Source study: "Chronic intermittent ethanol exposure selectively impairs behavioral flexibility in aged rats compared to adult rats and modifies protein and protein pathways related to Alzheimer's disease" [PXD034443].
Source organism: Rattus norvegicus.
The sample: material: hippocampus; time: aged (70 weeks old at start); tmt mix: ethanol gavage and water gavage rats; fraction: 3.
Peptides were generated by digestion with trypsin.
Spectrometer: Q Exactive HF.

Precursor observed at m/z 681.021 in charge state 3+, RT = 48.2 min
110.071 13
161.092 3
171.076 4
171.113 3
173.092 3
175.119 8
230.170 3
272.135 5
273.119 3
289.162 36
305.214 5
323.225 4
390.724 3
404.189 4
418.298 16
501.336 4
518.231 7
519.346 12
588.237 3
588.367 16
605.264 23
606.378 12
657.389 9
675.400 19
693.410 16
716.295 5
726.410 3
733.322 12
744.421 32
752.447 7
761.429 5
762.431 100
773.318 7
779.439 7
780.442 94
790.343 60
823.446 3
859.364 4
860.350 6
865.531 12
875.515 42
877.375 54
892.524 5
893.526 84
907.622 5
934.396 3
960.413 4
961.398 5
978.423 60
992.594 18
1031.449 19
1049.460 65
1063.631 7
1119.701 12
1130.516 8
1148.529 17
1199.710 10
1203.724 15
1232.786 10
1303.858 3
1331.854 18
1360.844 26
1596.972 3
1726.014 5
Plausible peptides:
#1 (tmtpro)-ITSSSLVATSGQSNDNR (prob. 99%)
Molecular formula: C76[13C]7H142N24[15N]2O33; Intensity explained: 81%; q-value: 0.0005; Protein's organism: Rattus norvegicus; Order not fixed by the main ion series: none
Fragment assignments: {"171.113": "int. VA", "173.092": "int. AT", "175.119": "y1+", "272.135": "y2-NH3+", "273.119": "int. SGQ", "289.162": "y2+", "305.214": "tag ion", "404.189": "y3+", "418.298": "b1+", "501.336": "b2-H2O+", "518.231": "y4+", "519.346": "b2+", "588.237": "y5-NH3+", "588.367": "b3-H2O+", "605.264": "y5+", "606.378": "b3+", "675.400": "b4-H2O+", "693.410": "b4+", "716.295": "y6-NH3+", "733.322": "y6+", "752.447": "a5+", "762.431": "b5-H2O+", "773.318": "y7-NH3+", "780.442": "b5+", "790.343": "y7+", "859.364": "y8-H2O+", "860.350": "y8-NH3+", "865.531": "a6+", "875.515": "b6-H2O+", "877.375": "y8+", "893.526": "b6+", "960.413": "y9-H2O+", "961.398": "y9-NH3+", "978.423": "y9+", "992.594": "b7+", "1031.449": "y10-H2O+", "1049.460": "y10+", "1063.631": "b8+", "1130.516": "y11-H2O+", "1148.529": "y11+"}